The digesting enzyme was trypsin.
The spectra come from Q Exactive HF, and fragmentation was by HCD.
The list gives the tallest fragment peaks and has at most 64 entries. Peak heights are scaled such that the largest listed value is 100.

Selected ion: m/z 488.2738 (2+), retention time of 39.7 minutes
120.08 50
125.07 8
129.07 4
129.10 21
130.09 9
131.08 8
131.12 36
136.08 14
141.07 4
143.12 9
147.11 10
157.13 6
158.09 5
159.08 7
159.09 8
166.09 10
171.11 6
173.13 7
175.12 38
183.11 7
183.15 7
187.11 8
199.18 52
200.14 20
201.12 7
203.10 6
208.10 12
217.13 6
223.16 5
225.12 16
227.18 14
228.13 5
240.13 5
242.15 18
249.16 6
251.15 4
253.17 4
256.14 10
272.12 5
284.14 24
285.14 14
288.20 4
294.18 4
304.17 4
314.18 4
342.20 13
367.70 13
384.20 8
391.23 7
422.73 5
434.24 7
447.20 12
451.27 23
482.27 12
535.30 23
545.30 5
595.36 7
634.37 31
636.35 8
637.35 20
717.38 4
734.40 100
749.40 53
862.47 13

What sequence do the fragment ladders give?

The precursor at m/z 488.2738 with charge 2+ has a neutral mass of 974.533 Da.

y series | from C-terminus | start H2O + H+ (19.018):
y1 175.12: +156.10 = R
y2 288.20: +113.08 = L/I
y3 451.27: +163.07 = Y
y4 637.35: +186.08 = W
y5 734.40: +97.05 = P
Last y -> MH+ (whole peptide): 241.14 = a gap (could be L/I + Q, in either order)

Sequence with mass gaps: [gap 241.14]PWYLR. Mass does not tell L from I, so L stands for either.

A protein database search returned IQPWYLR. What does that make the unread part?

The gap of 241.14 is IQ, calculated 241.143.
The peptide's calculated mass is 974.534 Da.

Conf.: near certain
Marked peaks: 136.08 imm Y | 158.09 y1-NH3 | 159.09 imm W | 175.12 y1 | 225.12 b2-NH3 | 242.15 b2 | 288.20 y2 | 367.70 y5^2 | 434.24 y3-NH3 | 447.20 PWY internal | 451.27 y3 | 637.35 y4 | 717.38 y5-NH3 | 734.40 y5